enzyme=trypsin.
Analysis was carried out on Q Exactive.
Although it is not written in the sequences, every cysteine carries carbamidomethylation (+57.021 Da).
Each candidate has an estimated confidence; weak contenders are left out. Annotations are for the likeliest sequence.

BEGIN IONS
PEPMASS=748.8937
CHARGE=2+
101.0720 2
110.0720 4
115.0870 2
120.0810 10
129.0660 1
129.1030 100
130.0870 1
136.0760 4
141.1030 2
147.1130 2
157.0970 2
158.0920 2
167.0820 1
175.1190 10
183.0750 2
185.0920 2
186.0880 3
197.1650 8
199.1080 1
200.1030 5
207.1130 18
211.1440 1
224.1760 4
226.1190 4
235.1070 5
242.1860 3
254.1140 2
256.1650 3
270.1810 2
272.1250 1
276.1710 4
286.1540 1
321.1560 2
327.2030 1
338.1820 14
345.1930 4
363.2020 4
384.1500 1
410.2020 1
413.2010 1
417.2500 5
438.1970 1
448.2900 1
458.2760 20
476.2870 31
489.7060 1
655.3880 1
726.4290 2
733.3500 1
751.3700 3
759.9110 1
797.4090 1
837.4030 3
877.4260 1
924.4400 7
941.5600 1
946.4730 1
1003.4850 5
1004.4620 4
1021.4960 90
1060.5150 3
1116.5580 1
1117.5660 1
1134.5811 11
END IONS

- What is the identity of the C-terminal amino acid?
  It is arginine (R).

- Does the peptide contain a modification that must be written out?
  No, there is none to report.

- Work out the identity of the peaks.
  m/z 175.1190: y(1)+
m/z 338.1820: y(2)+
m/z 837.4030: y(7)+
m/z 924.4400: y(8)+
m/z 1021.4960: y(9)+
m/z 1134.5811: y(10)+
m/z 235.1070: b(2)+
m/z 363.2020: b(3)+
m/z 476.2870: b(4)+
m/z 158.0920: y(1)-NH3+
m/z 321.1560: y(2)-NH3+
m/z 733.3500: y(6)-NH3+
m/z 410.2020: y(7)-H2O++
m/z 1003.4850: y(9)-H2O+
m/z 1004.4620: y(9)-NH3+
m/z 1116.5580: y(10)-H2O+
m/z 345.1930: b(3)-H2O+
m/z 458.2760: b(4)-H2O+
m/z 207.1130: a(2)+
m/z 448.2900: a(4)+
m/z 157.0970: internal PS-CO
m/z 167.0820: internal PS-H2O
m/z 185.0920: internal PS
m/z 211.1440: internal LP
m/z 242.1860: internal KL
m/z 254.1140: internal PSS-H2O
m/z 272.1250: internal PSS
m/z 276.1710: internal FK
m/z 413.2010: internal PSVE
m/z 120.0810: Imm-F
m/z 136.0760: Imm-Y
m/z 1117.5660: y(10)-H2O+ iso1

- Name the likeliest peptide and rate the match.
  SFKLPSSPSVEYR
Confidence in the match: firm
Alternative assignments: none

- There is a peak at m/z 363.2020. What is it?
  That's b(3)+ at m/z 363.2020, in other words the first 3 residues (SFK), charge 1+.

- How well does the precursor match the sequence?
  With a calculated m/z of 748.8908, the error comes to +3.8 ppm.

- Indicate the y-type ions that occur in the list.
  y1, y2, y7, y8, y9 and y10.

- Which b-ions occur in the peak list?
  b2, b3 and b4.